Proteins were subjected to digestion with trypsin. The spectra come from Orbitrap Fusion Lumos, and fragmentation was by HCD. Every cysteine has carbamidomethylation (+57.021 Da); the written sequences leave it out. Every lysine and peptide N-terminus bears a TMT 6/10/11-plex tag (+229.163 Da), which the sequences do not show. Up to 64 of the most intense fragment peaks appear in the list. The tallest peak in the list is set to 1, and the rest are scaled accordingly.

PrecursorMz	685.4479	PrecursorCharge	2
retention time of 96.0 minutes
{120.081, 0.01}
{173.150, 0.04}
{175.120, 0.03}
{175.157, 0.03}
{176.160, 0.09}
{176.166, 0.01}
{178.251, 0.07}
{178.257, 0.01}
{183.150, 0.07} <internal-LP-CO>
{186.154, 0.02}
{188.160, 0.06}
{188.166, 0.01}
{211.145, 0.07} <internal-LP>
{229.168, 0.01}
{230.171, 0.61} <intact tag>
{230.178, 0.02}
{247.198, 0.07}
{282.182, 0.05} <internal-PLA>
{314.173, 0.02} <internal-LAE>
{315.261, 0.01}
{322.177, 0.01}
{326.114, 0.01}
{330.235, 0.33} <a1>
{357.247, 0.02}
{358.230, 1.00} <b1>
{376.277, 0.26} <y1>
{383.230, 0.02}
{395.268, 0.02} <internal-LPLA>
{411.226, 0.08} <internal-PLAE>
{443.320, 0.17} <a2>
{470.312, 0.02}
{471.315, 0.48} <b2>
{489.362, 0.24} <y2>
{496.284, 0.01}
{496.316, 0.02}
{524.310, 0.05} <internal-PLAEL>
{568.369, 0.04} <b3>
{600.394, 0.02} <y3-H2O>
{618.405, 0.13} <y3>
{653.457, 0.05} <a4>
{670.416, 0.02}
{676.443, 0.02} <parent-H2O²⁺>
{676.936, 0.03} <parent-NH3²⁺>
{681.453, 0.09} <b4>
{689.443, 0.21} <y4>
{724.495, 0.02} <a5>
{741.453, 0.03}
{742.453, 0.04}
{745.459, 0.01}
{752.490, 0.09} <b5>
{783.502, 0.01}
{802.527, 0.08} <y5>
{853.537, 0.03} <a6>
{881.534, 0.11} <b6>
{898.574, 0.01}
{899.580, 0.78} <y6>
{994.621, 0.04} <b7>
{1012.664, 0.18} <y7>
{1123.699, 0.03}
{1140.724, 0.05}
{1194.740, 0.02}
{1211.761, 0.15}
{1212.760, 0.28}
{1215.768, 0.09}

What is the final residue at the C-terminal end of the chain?
Residue: lysine (K).

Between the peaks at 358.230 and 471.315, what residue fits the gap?
Subtraction gives 113.085, which matches the residue mass of leucine or isoleucine (L/I) (113.084).

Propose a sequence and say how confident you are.
QLPLAELK, 0.99